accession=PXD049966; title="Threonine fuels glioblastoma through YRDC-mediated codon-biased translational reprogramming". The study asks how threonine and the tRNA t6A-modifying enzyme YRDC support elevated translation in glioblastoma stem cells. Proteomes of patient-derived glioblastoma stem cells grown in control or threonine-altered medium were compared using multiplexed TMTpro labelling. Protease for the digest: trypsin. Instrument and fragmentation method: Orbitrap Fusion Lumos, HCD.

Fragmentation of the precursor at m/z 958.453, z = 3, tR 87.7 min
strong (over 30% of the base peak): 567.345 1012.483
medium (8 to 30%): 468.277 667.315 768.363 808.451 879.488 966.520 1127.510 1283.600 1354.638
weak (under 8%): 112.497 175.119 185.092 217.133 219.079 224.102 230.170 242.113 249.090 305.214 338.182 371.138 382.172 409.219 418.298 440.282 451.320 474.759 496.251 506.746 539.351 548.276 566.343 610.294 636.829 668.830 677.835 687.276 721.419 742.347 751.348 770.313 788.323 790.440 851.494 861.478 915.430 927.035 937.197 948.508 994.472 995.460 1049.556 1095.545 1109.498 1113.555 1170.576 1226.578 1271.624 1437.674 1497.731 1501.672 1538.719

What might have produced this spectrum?
* (tmtpro)-YVPGSASM(ox)GTTM(ox)AGVDPFTGNSAYR, probability 99%

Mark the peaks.
175.119 y1, 338.182 y2, 409.219 y3, 496.251 y4, 610.294 y5, 667.315 y6, 768.363 y7, 915.430 y8, 1012.483 y9, 506.746 y9^2, 1127.510 y10, 1226.578 y11, 1283.600 y12, 1354.638 y13, 1501.672 y14, 468.277 b1, 567.345 b2, 721.419 b4, 808.451 b5, 879.488 b6, 966.520 b7, 1113.555 b8, 1170.576 b9, 1271.624 b10, 994.472 y9-18, 995.460 y9-17, 1109.498 y10-18, 1437.674 y14-64, 1538.719 y15-64, 790.440 b5-18, 861.478 b6-18, 948.508 b7-18, 1049.556 b8-64, 1095.545 b8-18, 440.282 a1, 539.351 a2, 851.494 a6, 219.079 int. M(ox)A, 224.102 int. PGS-18, 242.113 int. PGS, 249.090 int. TM(ox), 305.214 cleaved tag